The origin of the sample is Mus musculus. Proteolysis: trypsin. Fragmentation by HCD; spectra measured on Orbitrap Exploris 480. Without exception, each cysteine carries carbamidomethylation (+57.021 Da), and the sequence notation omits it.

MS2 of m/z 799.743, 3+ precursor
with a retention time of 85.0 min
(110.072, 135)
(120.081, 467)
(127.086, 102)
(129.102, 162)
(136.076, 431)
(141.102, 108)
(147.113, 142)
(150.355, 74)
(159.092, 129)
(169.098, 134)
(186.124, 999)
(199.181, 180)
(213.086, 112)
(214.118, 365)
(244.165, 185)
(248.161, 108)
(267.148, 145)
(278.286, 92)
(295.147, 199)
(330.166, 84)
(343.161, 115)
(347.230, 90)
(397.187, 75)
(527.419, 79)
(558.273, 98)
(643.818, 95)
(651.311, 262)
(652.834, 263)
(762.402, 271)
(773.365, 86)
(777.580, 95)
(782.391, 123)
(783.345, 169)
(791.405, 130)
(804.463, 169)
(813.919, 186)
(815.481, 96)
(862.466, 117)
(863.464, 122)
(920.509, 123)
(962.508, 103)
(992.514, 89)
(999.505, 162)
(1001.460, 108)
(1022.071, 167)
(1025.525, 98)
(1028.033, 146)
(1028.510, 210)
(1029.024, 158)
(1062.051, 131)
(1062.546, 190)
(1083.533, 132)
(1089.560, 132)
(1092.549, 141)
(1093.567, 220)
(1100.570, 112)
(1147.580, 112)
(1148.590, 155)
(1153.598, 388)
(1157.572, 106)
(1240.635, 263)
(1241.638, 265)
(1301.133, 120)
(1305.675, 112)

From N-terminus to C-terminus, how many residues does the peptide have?
Length: 21 residues.

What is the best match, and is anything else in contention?
NVETDLVSWLSPHDPNFVVTK
Match confidence: very high
Could also be: n/a

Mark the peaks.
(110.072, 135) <immonium H>
(120.081, 467) <immonium F>
(127.086, 102) <?>
(129.102, 162) <y1-H2O>
(136.076, 431) <?>
(141.102, 108) <?>
(147.113, 142) <y1>
(150.355, 74) <?>
(159.092, 129) <immonium W>
(169.098, 134) <?>
(186.124, 999) <a2>
(199.181, 180) <?>
(213.086, 112) <?>
(214.118, 365) <b2>
(244.165, 185) <?>
(248.161, 108) <y2>
(267.148, 145) <?>
(278.286, 92) <?>
(295.147, 199) <?>
(330.166, 84) <int(VET)>
(343.161, 115) <b3>
(347.230, 90) <y3>
(397.187, 75) <?>
(527.419, 79) <?>
(558.273, 98) <?>
(643.818, 95) <?>
(651.311, 262) <?>
(652.834, 263) <?>
(762.402, 271) <?>
(773.365, 86) <?>
(777.580, 95) <?>
(782.391, 123) <?>
(783.345, 169) <?>
(791.405, 130) <?>
(804.463, 169) <y7>
(813.919, 186) <y14^2+>
(815.481, 96) <?>
(862.466, 117) <?>
(863.464, 122) <y15^2+>
(920.509, 123) <?>
(962.508, 103) <?>
(992.514, 89) <?>
(999.505, 162) <?>
(1001.460, 108) <?>
(1022.071, 167) <?>
(1025.525, 98) <?>
(1028.033, 146) <y18^2+>
(1028.510, 210) <?>
(1029.024, 158) <?>
(1062.051, 131) <?>
(1062.546, 190) <?>
(1083.533, 132) <y19-H2O^2+>
(1089.560, 132) <?>
(1092.549, 141) <y19^2+>
(1093.567, 220) <?>
(1100.570, 112) <?>
(1147.580, 112) <?>
(1148.590, 155) <?>
(1153.598, 388) <y10>
(1157.572, 106) <b10>
(1240.635, 263) <y11>
(1241.638, 265) <y11 isotope>
(1301.133, 120) <?>
(1305.675, 112) <?>

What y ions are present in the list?
y1, y2, y3, y7, y10, y11, y14, y15, y18 and y19.

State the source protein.
Polyglutamine-binding protein 1 (Pqbp1, Q91VJ5), residues 67 to 87.

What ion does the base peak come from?
The ion observed at m/z 186.124 is a2. It represents the first 2 residues (NV), charge 1+, minus CO.

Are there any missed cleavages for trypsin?
No missed sites.